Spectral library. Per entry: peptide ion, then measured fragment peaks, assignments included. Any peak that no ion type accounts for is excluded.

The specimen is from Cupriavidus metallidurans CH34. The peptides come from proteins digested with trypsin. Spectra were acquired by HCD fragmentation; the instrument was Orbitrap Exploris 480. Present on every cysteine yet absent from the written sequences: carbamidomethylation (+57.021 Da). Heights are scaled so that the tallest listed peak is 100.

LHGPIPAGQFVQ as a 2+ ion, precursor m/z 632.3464
147.076	100	y1
226.119	14	PAG internal
246.145	28	y2
251.150	22	b2
354.177	13	PAGQ internal
372.215	8	b8^2
405.224	12	b4
490.312	13	a5
518.311	37	b5
600.312	7	PAGQFV internal
686.400	9	b7
743.430	8	b8
746.385	9	y7
871.478	49	b9
990.559	9	a10
1018.549	28	b10
1117.630	7	b11
Reliability: firm

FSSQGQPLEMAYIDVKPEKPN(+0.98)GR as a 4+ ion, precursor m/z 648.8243
207.113	23	a2
232.140	75	y2
235.107	24	b2
340.186	31	PLE internal
347.161	15	y3
366.147	9	MAY internal
392.179	16	YID internal
399.708	13	y7^2
444.223	28	y4
450.200	8	b4
463.757	10	y8^2
513.292	9	y9^2
570.804	19	y10^2
572.323	14	y5
627.342	22	y11^2
635.276	29	b6
708.874	27	y12^2
744.404	18	y13^2
798.408	100	y7
809.913	22	y14^2
874.439	15	y15^2
926.502	21	y8
974.457	13	b9
979.503	11	y17^2
1025.577	16	y9
1140.592	22	y10
Reliability: firm

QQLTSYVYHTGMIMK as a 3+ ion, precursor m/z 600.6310
187.143	30	LT-CO internal
197.129	30	LT-H2O internal
215.140	26	LT internal
223.108	47	SY-CO internal
239.114	61	b2-H2O
240.097	100	b2-NH3
242.149	14	QL internal
251.102	42	SY internal
257.125	29	b2
278.152	82	y2
290.116	22	TGM internal
301.127	22	YH internal
334.141	40	TSY-H2O internal
350.172	17	SYV internal
352.150	23	TSY internal
353.183	22	b3-NH3
400.199	25	y7-H2O^2
409.210	22	y7^2
427.178	14	HTGM internal
454.230	14	b4-NH3
481.734	13	y8-H2O^2
490.737	19	y8^2
540.266	55	y9^2
551.773	15	b9-H2O^2
579.302	33	y5
621.800	41	y10^2
630.805	43	b11-H2O^2
665.322	23	y11^2
680.347	65	y6
696.316	24	b12-H2O^2
703.333	52	b6-H2O
799.387	25	y7-H2O
802.408	45	b7-H2O
817.407	80	y7
965.468	38	b8-H2O
980.469	79	y8
1079.547	26	y9
Reliability: firm